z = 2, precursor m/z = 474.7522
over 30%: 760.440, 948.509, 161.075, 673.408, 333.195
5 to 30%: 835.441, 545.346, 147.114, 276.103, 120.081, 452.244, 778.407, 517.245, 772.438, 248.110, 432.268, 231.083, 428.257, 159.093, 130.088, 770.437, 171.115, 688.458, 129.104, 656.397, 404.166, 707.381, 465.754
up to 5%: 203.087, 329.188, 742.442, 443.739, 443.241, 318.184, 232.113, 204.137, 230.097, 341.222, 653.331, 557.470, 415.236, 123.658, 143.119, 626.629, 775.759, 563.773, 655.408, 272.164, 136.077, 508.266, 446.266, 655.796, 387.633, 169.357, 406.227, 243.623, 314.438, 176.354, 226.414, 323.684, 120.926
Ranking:
#1 [Carbamidomethyl]-MSQLVWK, very likely
#2 M[Carbamidomethyl]SQLVWK, long shot
Too few site-determining ions to place the modification firmly.
Mods: carbamidomethylation on the N-terminus
Chemical formula: C43H69N11O11S
Calculated mass: 947.4899 Da
Precursor mass error: -0.0 ppm
Explained intensity: 65%
Cleavages seen: 6 of 6
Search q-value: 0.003
Protein match: Elongation factor 1 alpha-like protein (C1K9U9)
Observed mass: 947.490 Da
Peak annotations (first sequence):
mz,ion
129.104,y1-H2O+
130.088,y1-NH3+
147.114,y1+
159.093,immonium W
161.075,a1+
248.110,a2+
276.103,b2+
333.195,y2+
341.222,internal QLV
404.166,b3+
415.236,y3-NH3+
432.268,y3+
465.754,precursor-H2O++
517.245,b4+
545.346,y4+
673.408,y5+
760.440,y6+
948.509,precursor+

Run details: Species of origin: Diplonema papillatum. The sample: strain: ATCC 50162; material: cells; medium: ocean salt medium with 1% horse serum and 0.04% yeast extract; time: late exponential phase. Digestion was done with trypsin. MS instrument: LTQ Orbitrap Elite. Multiply charged fragments may be listed at their singly charged m/z, since the data were charge-deconvoluted.